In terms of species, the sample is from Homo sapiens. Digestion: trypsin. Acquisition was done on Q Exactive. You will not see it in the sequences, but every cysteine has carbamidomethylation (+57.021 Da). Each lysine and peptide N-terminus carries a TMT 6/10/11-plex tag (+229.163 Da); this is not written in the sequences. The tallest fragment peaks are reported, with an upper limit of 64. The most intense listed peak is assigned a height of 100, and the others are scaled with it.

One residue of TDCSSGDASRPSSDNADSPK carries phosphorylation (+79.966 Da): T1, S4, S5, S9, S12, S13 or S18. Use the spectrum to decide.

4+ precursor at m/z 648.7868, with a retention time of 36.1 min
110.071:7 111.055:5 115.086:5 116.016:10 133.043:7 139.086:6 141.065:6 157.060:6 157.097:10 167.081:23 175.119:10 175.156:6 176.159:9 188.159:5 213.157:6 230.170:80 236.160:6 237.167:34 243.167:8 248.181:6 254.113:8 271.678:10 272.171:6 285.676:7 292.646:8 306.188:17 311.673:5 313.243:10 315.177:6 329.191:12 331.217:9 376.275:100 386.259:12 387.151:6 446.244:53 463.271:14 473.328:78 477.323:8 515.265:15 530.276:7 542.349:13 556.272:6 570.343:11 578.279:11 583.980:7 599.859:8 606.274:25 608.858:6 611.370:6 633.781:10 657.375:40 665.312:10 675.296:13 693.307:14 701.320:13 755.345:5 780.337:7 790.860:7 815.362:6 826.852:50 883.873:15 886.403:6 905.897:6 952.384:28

The site of modification is S18; the peptide is TDCSSGDASRPSSDNADS(+79.97)PK. The fragment evidence, y4 at 755.345, b14^2+ at 826.852 and b15^2+ at 883.873, agrees with S18 but not with S13. The evidence from y4 at 755.345, b14^2+ at 826.852 and b15^2+ at 883.873 fits S18 and not S12. b10^2+ at 633.781, b14^2+ at 826.852 and b15^2+ at 883.873: consistent with S18, not with S9.

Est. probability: 99%
Fragment matches: imm. C(cam) 133.043 | intact tag 230.170 | y2^2+ 237.167 | y3-H3PO4^2+ 271.678 | int(ASR) 315.177 | y4-H3PO4^2+ 329.191 | b1 331.217 | y1 376.275 | int(PSSD) 387.151 | b2 446.244 | y2 473.328 | y3-H3PO4 542.349 | a3 578.279 | b3 606.274 | b10^2+ 633.781 | y4-H3PO4 657.375 | a4 665.312 | b4-H2O 675.296 | b4 693.307 | y4 755.345 | b5 780.337 | b14^2+ 826.852 | b15^2+ 883.873 | b7 952.384